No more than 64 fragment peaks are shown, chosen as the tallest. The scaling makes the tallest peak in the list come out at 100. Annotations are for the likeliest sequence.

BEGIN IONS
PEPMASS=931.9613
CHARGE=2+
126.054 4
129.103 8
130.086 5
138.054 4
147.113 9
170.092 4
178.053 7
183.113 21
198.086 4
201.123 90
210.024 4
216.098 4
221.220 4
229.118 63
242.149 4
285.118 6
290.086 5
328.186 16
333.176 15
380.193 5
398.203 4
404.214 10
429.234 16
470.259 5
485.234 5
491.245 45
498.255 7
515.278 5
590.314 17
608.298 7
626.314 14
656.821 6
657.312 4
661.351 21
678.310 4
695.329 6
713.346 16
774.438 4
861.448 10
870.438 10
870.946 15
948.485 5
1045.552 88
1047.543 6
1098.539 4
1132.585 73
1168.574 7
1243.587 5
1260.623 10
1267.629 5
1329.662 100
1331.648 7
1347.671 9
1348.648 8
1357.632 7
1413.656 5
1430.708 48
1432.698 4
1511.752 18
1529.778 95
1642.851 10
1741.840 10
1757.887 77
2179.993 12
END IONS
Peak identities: y1 at 147.113 | y3 at 333.176 | y4 at 404.214 | y5 at 491.245 | y6 at 590.314 | y7 at 661.351 | y8 at 774.438 | y11 at 1045.552 | y12 at 1132.585 | y14 at 1347.671 | y1-H2O at 129.103 | y1-NH3 at 130.086 | y14-H2O at 1329.662 | internal-SAG-H2O at 198.086 | internal-SAG at 216.098 | internal-DIV at 328.186
Proposed peptide: GDIVMSQSPSSLAVSAGEK, confident
Monoisotopic mass: 1861.9091 Da
Error: -0.6 ppm
Explained intensity: 38%
Source protein: Immunoglobulin kappa variable 8-21 (Igkv8-21, A0A140T8P7)
Taxon: Mus musculus
Specificity: one end was not made by the enzyme
Stretches of unproven order: G1-M5, S6-Q7, P9-S11, G17-E18

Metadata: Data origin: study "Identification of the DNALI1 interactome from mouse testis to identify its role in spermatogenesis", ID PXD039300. The analysed material came from Mus musculus. Conditions of this sample: material: testis; genotype: wild type; treatment: anti-DNALI1 immunoprecipitation; extract: anti-DNALI1 immunoprecipitate; method: Orbitrap Fusion HCD DDA. Enzymatic digestion was performed using trypsin. Note that fragments of known charge are reported as if singly charged.